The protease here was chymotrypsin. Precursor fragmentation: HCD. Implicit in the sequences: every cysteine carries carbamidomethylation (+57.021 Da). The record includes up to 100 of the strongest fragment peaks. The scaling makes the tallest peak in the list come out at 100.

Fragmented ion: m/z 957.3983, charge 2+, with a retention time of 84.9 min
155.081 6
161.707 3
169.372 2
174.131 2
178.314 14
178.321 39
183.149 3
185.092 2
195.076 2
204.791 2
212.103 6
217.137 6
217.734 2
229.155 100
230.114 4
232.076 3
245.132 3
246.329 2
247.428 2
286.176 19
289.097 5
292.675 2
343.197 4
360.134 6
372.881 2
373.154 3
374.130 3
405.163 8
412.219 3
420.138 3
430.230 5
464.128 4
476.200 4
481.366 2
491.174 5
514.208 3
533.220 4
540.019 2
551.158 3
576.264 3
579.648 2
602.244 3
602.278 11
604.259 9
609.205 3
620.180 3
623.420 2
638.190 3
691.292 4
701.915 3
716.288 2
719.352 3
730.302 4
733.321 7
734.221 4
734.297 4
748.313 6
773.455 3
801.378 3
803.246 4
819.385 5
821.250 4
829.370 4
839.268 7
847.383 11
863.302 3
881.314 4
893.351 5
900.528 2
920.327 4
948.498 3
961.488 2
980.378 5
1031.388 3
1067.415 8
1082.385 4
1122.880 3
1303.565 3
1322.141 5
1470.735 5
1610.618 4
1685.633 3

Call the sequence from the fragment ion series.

The neutral mass of the precursor (m/z 957.3983, 2+) is 1912.782 Da.

In the y series, reading runs from the C-terminus and begins at water plus a proton (19.018):
y2 229.155: +210.137 = perhaps L/I + P (order unknown)
y3 286.176: +57.021 = G
y4 343.197: +57.021 = G
y5 430.230: +87.033 = S
y7 602.278: +172.048 = perhaps D + G (order unknown)
y8 733.321: +131.043 = M
y9 893.351: +160.030 = C(+57.02)
y10 980.378: +87.027 = S
y11 1067.415: +87.037 = S
End of the y ladder to MH+: 846.37 = a gap, not read here

The b ions, taken from the N-terminus, build up from a proton (1.007):
b2 245.132: +244.125 = perhaps F + P, or L/I + M (order unknown)
b3 405.163: +160.031 = C(+57.02)
b4 476.200: +71.037 = A
b5 533.220: +57.020 = G
b6 604.259: +71.039 = A
b7 691.292: +87.033 = S
b8 748.313: +57.021 = G
b9 847.383: +99.070 = V
b? 1685.633: +838.250 = a gap, not read here
Interval from the last b ion to the full peptide (MH+ less H2O): 210.15 = perhaps L/I + P (order unknown)

The steps fix [gap 244.125]CAGASGVSSCM[gap 172.048]SGG[gap 210.137], where a mass stands for residues that they leave open.

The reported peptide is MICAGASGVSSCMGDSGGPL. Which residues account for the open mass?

The gap of 244.125 is MI, calculated 244.125.
The gap of 172.048 is GD, calculated 172.048.
The gap of 210.137 is PL, calculated 210.137.
The peptide's calculated mass is 1912.779 Da.

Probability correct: 0.99
Peaks accounted for: 229.155: y2 | 286.176: y3 | 602.278: y7 | 847.383: b9 | 604.259: b6 | 1067.415: y11 | 405.163: b3 | 733.321: y8 | 217.137: a2 | 360.134: internal CAGA | 748.313: b8 | 212.103: internal GGP | 155.081: internal GP | 430.230: y5 | 980.378: y10 | 819.385: a9 | 893.351: y9 | 289.097: internal CAG | 464.128: internal CMGD | 533.220: b5 | 829.370: b9-H2O | 691.292: b7 | 343.197: y4 | 476.200: b4 | 730.302: b8-H2O | 1610.618: b17-H2O | 1685.633: b18 | 245.132: b2 | 576.264: a6 | 232.076: internal CA | 412.219: y5-H2O